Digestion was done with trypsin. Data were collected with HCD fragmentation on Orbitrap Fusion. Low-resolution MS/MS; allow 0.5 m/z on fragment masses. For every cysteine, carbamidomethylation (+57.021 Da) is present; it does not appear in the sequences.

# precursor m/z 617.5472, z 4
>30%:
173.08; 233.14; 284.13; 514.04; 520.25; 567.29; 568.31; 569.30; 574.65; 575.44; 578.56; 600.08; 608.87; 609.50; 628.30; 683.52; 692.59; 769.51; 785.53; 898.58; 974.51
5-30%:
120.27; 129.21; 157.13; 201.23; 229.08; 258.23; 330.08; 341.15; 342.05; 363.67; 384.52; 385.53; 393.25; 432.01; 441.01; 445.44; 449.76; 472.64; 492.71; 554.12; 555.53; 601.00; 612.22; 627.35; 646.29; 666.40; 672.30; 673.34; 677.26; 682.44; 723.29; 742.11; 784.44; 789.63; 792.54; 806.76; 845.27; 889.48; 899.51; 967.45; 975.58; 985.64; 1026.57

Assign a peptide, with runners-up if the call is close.
DGEGANKLVTVEVEGAESDPSAHR
Chance of being right: 0.99
Competing matches: none in contention

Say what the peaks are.
  567.29 y5
  514.04 y10 2+
  284.13 b3-H2O or y5 2+
  173.08 b2
  578.56 y11 2+
  785.53 b8 or b16 2+
  692.59 y13 2+
  568.31 y5 M+1
  898.58 y8 or y17 2+
  769.51 y7
  1026.57 y10
  985.64 b10
  742.11 y14 2+
  672.30 b7
  393.25 b8 2+
  682.44 y6
  341.15 b4-H2O
  792.54 y15 2+